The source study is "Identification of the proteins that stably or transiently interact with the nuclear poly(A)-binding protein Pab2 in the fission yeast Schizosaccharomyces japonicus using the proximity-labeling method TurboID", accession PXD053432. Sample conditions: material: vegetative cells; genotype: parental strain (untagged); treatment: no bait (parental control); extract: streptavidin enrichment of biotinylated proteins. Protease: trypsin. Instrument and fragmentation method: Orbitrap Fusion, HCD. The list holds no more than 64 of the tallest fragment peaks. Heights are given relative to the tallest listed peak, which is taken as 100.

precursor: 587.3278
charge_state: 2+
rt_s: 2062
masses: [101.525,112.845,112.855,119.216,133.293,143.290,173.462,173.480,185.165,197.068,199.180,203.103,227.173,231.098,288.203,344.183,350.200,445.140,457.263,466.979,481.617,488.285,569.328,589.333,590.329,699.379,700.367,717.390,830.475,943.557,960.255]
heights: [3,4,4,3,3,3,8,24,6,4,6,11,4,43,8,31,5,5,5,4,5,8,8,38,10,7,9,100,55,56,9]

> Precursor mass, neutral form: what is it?
From (m/z − 1.00728) × 2 we get 1172.641 Da.

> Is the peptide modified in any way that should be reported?
None.

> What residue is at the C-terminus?
The residue is arginine (R).

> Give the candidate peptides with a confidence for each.
* TELIQTAEIR | firm

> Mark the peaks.
a2+ (203.103); b2+ (231.098); y2+ (288.203); b3+ (344.183); b4+ (457.263); y4+ (488.285); y5+ (589.333); y6-H2O+ (699.379); y6-NH3+ (700.367); y6+ (717.390); y7+ (830.475); y8+ (943.557)

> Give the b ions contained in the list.
b2, b3 and b4.